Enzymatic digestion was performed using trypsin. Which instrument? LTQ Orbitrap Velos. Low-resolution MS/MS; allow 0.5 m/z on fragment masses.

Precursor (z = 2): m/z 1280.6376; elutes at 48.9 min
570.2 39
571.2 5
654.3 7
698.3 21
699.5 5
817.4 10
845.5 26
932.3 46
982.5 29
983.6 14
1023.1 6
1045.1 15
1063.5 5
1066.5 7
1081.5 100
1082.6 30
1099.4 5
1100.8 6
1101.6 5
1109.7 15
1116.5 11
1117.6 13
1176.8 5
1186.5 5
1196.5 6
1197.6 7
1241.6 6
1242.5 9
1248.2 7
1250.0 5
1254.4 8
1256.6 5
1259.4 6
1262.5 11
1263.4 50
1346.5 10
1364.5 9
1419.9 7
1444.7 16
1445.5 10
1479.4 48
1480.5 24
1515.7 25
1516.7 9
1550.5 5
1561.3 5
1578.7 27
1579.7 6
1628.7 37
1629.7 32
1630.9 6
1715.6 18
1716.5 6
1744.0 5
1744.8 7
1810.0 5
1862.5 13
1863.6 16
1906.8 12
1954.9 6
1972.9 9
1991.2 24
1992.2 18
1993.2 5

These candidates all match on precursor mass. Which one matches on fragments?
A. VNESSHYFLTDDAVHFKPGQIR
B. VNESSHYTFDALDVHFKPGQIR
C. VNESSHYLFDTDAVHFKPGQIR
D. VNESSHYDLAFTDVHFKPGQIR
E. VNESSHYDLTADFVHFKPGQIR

(D)
Looking at matched b and y ions, we get 17 for A, 19 for B, 18 for C, 25 for D and 20 for E.

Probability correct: 99%
Fragment ions: y5 = 570.2; y5 iso1 = 571.2; b6 = 654.3; y6 = 698.3; y6 iso1 = 699.5; b7 = 817.4; y7 = 845.5; b8 = 932.3; y8 = 982.5; y8 iso1 = 983.6; b9 = 1045.1; y9-H2O = 1063.5; y9 = 1081.5; y9 iso1 = 1082.6; b10-NH3 = 1099.4; y19^2 = 1109.7; b10 = 1116.5; y10 = 1196.5; b11 = 1263.4; b12-H2O = 1346.5; b12 = 1364.5; y12 = 1444.7; y12 iso1 = 1445.5; b13 = 1479.4; b13 iso1 = 1480.5; y13 = 1515.7; y13 iso1 = 1516.7; a14 = 1550.5; b14 = 1578.7; b14 iso1 = 1579.7; y14 = 1628.7; y14 iso1 = 1629.7; b15 = 1715.6; b15 iso1 = 1716.5; y15 = 1744.0; b16 = 1862.5; b16 iso1 = 1863.6; y16 = 1906.8; b17-H2O = 1972.9